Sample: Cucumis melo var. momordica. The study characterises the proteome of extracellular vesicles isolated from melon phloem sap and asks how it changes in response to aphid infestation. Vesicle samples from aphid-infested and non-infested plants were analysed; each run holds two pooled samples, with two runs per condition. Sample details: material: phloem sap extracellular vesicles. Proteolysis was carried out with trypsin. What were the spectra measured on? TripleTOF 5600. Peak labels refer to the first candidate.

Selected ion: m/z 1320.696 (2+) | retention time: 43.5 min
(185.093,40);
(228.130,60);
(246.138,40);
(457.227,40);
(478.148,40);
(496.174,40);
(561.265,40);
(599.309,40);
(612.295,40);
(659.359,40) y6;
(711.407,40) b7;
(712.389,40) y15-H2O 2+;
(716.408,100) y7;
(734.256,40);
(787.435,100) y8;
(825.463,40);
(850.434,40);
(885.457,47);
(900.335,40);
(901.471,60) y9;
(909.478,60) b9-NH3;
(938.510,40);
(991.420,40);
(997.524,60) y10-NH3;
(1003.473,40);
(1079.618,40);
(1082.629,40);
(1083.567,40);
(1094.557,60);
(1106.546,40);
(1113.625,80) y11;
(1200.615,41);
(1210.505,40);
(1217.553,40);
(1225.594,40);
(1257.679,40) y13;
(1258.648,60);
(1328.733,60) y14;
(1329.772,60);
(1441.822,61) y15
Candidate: NIIEGALNTTGDLAGSVINAGGNIVEK
Confidence: probable, 90%
Lower-ranked matches: none
Chemical formula: C112H190N32O41
Calculated mass: 2639.3766 Da
Share of listed intensity explained: 38%
Backbone bonds with an ion: 9 of 26
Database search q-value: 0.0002
Measured neutral mass: 2639.377 Da